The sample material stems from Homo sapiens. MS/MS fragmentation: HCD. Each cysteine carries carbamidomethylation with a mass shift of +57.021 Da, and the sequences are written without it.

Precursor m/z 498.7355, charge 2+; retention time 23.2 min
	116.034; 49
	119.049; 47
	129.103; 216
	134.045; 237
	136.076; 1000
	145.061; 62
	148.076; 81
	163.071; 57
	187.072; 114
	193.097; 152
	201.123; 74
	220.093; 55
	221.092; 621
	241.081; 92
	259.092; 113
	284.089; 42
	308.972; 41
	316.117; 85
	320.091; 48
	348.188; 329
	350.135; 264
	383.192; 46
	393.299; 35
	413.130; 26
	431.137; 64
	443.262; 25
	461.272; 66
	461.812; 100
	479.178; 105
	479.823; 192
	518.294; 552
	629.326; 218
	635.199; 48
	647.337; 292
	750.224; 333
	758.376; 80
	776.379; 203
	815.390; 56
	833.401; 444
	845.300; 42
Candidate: YGEEGLKGSG
Estimated probability: 99%
Also possible: none
Monoisotopic mass: 995.4560 Da
Precursor error: +0.5 ppm
Bonds covered: 8 of 9
From protein: DnaJ homolog subfamily B member 1 (DNAJB1, P25685)
Measured neutral mass: 995.456 Da
Peak identities:
ion	m/z
immonium Y	136.076
b2	221.092
y6	518.294
y9	833.401
y4	348.188
y7	647.337
b3	350.135
y7-H2O	629.326
y8	776.379
a2	193.097
internal GE	187.072
internal EE	259.092
b4	479.178
internal EE-H2O	241.081
internal GEE	316.117
y5	461.272
y2-H2O	145.061
y2	163.071
y9-H2O	815.390
y3	220.093
y5-H2O	443.262